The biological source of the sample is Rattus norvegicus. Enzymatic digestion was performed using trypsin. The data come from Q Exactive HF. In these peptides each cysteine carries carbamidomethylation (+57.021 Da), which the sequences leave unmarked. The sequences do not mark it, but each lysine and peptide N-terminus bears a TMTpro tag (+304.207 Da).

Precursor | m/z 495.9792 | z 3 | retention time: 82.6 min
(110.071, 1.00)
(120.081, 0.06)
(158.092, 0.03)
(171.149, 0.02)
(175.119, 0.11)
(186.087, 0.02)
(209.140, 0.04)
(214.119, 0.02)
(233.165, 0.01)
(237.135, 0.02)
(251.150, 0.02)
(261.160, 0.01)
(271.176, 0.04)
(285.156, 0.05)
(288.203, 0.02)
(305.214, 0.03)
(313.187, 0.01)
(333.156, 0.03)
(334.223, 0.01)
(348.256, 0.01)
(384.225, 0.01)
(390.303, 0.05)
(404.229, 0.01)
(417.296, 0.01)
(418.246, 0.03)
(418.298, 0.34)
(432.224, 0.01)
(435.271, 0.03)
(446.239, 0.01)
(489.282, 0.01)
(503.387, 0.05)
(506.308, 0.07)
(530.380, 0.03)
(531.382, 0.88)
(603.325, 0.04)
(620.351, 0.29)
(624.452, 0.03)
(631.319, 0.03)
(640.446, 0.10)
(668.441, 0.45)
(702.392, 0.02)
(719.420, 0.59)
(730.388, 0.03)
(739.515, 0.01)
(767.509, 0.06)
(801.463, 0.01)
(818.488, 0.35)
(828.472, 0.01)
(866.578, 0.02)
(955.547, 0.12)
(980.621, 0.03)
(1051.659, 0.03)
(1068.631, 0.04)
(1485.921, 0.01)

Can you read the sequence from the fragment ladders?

Precursor record: m/z 495.9792 | charge 3+ | neutral mass 1484.916 Da.

y ladder (C-terminus first), start = water + proton (19.018):
y1 175.119: +156.101 = R
y2 288.203: +113.084 = L/I
y3 435.271: +147.068 = F
y4 506.308: +71.037 = A
y5 620.351: +114.043 = N
y6 719.420: +99.069 = V
y7 818.488: +99.068 = V
y8 955.547: +137.059 = H
y9 1068.631: +113.084 = L/I
What is left from the last y ion to MH+: 417.29 = L/I with the terminal +304.21

Series: b; read from: N-terminus; start: a proton (1.007):
b1 418.298: +417.291 = L/I with the terminal +304.21
b2 531.382: +113.084 = L/I
b3 668.441: +137.059 = H
b4 767.509: +99.068 = V
b5 866.578: +99.069 = V
b6 980.621: +114.043 = N
b7 1051.659: +71.038 = A
(MH+ - H2O) less the final b ion: 416.25 = a gap, left open

Result: LLHVVNAFLR, 1484.915 Da (calculated). The masses do not tell L from I, so that choice is not read from the ladders.

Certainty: 0.99
Annotated peaks: 110.071 (Imm-H); 531.382 (b2); 719.420 (y6); 668.441 (b3); 818.488 (y7); 418.298 (b1); 620.351 (y5); 955.547 (y8); 175.119 (y1); 640.446 (a3); 506.308 (y4); 120.081 (Imm-F); 767.509 (b4); 390.303 (a1); 285.156 (internal VNA); 503.387 (a2); 271.176 (y2-NH3); 1068.631 (y9); 603.325 (y5-NH3); 209.140 (internal HV-CO); 418.246 (y3-NH3); 333.156 (internal NAF); 158.092 (y1-NH3); 435.271 (y3); 305.214 (whole tag); 980.621 (b6); 1051.659 (b7); 702.392 (y6-NH3); 214.119 (internal VN); 237.135 (internal HV); 288.203 (y2); 186.087 (internal NA); 251.150 (internal LH); 866.578 (b5); 432.224 (internal VNAF); 739.515 (a4); 1485.921 (p); 233.165 (internal FL-CO); 313.187 (internal VVN); 384.225 (internal VVNA); 261.160 (internal FL); 446.239 (internal NAFL); 801.463 (y7-NH3); 489.282 (y4-NH3)